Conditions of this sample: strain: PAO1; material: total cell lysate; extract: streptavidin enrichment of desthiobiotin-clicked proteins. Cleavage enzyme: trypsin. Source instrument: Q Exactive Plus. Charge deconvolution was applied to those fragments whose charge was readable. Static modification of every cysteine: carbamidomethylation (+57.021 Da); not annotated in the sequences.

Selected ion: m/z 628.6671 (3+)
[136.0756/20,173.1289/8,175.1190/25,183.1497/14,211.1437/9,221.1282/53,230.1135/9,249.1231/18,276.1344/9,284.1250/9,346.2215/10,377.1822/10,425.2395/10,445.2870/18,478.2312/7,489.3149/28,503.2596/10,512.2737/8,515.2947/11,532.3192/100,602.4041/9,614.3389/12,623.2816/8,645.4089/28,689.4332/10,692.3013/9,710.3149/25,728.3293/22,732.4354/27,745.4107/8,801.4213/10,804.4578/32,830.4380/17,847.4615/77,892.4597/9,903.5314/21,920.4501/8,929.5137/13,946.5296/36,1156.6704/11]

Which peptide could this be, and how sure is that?
  TFQTYSPIVDSLSVK[Carbamyl]R - 90%

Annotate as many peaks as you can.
[(532.3192, "y4+"), (847.4615, "y7+"), (221.1282, "a2+"), (946.5296, "y8+"), (645.4089, "y5+"), (732.4354, "y6+"), (175.1190, "y1+"), (710.3149, "b6-H2O+"), (728.3293, "b6+"), (136.0756, "imm Y"), (249.1231, "b2+"), (445.2870, "y3+"), (830.4380, "y7-NH3+"), (183.1497, "PI-CO internal"), (929.5137, "y8-NH3+"), (1156.6704, "y10+"), (515.2947, "y4-NH3+"), (377.1822, "b3+"), (346.2215, "y2+"), (425.2395, "PIVD internal"), (230.1135, "QT internal"), (276.1344, "FQ internal"), (211.1437, "PI internal"), (920.4501, "b8-H2O+"), (623.2816, "b5-H2O+"), (512.2737, "PIVDS internal"), (745.4107, "y13-H2O++"), (478.2312, "b4+")]

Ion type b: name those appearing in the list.
b2, b3, b4 and b6.

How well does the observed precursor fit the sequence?
Using the theoretical m/z of 628.6669, one obtains an error of +0.3 ppm.

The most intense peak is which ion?
What appears at m/z 532.3192 is y4+, namely the last 4 residues (SVKR), charge 1+.

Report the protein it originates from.
Large ribosomal subunit protein bL19 (rplS, Q9HXQ2), residues 74 to 89.